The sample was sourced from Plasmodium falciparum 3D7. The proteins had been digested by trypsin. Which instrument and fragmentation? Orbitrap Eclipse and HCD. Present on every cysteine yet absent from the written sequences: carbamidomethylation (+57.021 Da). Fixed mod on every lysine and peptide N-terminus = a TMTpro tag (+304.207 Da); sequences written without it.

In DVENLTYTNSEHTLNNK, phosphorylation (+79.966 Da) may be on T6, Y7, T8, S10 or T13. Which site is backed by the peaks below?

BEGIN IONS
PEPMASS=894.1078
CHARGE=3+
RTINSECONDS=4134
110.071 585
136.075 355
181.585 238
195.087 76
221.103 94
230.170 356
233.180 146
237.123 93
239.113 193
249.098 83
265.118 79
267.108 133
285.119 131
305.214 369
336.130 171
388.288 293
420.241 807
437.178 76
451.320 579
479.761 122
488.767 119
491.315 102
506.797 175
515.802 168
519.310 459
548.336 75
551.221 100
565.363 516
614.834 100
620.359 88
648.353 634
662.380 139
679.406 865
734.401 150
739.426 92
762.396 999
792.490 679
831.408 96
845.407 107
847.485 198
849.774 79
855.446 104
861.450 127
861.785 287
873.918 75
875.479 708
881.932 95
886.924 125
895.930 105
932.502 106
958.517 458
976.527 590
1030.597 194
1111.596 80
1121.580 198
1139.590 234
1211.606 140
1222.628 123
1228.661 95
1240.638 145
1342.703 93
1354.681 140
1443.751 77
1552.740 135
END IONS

The modification sits at S10, so the peptide is DVENLTYTNS(ph)EHTLNNK. Take b8 at 1240.638 and b9 at 1354.681: this evidence fits S10 and not T8. A modification at S10 accounts for b7 at 1139.590, b8 at 1240.638 and b9 at 1354.681, whereas one at Y7 does not. y6^2+ at 515.802 and y6 at 1030.597: consistent with S10, not with T13.

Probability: 99%
Fragment matches:
| m/z | ion |
|---|---|
| 451.32 | y1 |
| 565.36 | y2 |
| 679.41 | y3 |
| 792.49 | y4 |
| 1030.60 | y6 |
| 515.80 | y6^2+ |
| 420.24 | b1 |
| 519.31 | b2 |
| 648.35 | b3 |
| 762.40 | b4 |
| 875.48 | b5 |
| 976.53 | b6 |
| 1139.59 | b7 |
| 1240.64 | b8 |
| 1354.68 | b9 |
| 548.34 | y2-NH3 |
| 662.38 | y3-NH3 |
| 506.80 | y6-H2O^2+ |
| 1228.66 | y8-H3PO4 |
| 614.83 | y8-H3PO4^2+ |
| 1342.70 | y9-H3PO4 |
| 1443.75 | y10-H3PO4 |
| 958.52 | b6-H2O |
| 1121.58 | b7-H2O |
| 1222.63 | b8-H2O |
| 1552.74 | b11-H3PO4 |
| 845.41 | b12-H3PO4^2+ |
| 895.93 | b13-H3PO4^2+ |
| 491.32 | a2 |
| 620.36 | a3 |
| 734.40 | a4 |
| 847.49 | a5 |
| 1111.60 | a7 |
| 861.45 | precursor-H3PO4^3+ |
| 221.10 | int(HT-H2O) |
| 237.12 | int(TY-CO) |
| 239.11 | int(HT) |
| 249.10 | int(EH-H2O) |
| 265.12 | int(TY) |
| 267.11 | int(EH) |
| 110.07 | H immonium |
| 136.08 | Y immonium |
| 305.21 | tag ion |
| 861.79 | precursor-H3PO4^3+ isotope |